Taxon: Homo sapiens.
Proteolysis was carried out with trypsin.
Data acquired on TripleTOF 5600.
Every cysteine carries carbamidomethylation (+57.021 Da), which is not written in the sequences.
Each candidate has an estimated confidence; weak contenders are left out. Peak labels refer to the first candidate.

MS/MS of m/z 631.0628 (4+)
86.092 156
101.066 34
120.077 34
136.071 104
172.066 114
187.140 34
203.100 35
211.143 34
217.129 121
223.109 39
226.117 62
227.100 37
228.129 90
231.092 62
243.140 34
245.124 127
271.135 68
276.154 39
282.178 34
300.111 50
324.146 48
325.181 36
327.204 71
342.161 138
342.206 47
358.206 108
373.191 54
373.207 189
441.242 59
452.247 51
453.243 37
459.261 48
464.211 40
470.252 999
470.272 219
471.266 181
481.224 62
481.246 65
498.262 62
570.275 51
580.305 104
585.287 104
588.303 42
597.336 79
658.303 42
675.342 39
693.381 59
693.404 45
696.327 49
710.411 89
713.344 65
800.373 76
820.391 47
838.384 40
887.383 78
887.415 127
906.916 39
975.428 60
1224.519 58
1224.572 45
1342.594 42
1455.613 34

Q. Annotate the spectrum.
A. 276.154 (y2 +EK) | 373.207 (y3 +P) | 470.252 (y4 +P) | 585.287 (y5 +D) | 713.344 (y6 +Q) | 800.373 (y7 +S) | 887.415 (y8 +S) | 1224.519 (y11 +SYS) | 271.135 (b3 +GNV) | 498.262 (b5 +QV) | 597.336 (b6 +V) | 710.411 (b7 +I) | 452.247 (y4-H2O) | 453.243 (y4-NH3) | 696.327 (y6-NH3) | 481.246 (b5-NH3) | 580.305 (b6-NH3) | 693.404 (b7-NH3) | 243.140 (a3) | 470.272 (a5) | 211.143 (internal IP) | 227.100 (internal PE) | 441.242 (internal NVQV) | 459.261 (internal PFLT) | 588.303 (internal PFLTE) | 120.077 (immonium F)

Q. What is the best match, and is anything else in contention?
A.
1. GNVQVVIPFLTESYSSSQDPPEK | 99%

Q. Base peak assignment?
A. mz=470.252; ion=y4; description=the last 4 residues (PPEK), charge 1+

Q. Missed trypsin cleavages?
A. No missed sites.

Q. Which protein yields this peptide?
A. Ubiquitin-like modifier-activating enzyme 1 (UBA1, P22314), residues 605 to 627.

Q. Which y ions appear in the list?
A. y2, y3, y4, y5, y6, y7, y8 and y11.